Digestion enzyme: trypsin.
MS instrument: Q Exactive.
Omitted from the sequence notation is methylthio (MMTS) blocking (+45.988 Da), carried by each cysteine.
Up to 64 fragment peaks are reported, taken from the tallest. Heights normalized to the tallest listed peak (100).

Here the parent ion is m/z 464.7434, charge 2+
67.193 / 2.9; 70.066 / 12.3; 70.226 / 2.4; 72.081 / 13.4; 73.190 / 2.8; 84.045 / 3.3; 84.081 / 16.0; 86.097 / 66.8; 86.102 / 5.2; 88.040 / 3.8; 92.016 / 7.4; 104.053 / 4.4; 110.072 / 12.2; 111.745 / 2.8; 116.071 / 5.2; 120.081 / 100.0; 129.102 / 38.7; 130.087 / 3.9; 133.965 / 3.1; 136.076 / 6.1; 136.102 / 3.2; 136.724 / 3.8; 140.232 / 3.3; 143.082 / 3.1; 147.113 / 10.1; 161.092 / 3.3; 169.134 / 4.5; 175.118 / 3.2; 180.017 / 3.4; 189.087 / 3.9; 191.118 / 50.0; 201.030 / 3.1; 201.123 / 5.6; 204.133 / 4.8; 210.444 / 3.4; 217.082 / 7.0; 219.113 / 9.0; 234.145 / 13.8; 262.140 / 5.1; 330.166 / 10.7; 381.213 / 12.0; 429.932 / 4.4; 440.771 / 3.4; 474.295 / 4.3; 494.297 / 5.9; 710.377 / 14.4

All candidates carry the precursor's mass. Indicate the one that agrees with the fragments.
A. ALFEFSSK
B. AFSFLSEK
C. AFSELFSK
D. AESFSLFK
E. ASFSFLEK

Option: C; peptide: AFSELFSK. Counting the matched b and y ions gives 2 for A, 3 for B, 6 for C, 2 for D and 1 for E.

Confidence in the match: 0.98
Explained peaks:
- immonium E-H2O, 84.05
- immonium K-NH3, 84.08
- immonium L/I, 86.10
- immonium F, 120.08
- y1-H2O, 129.10
- y1-NH3, 130.09
- y1, 147.11
- internal SE-CO, 189.09
- a2, 191.12
- internal SE, 217.08
- b2, 219.11
- y2, 234.15
- internal SEL, 330.17
- y3, 381.21
- y4, 494.30
- y6, 710.38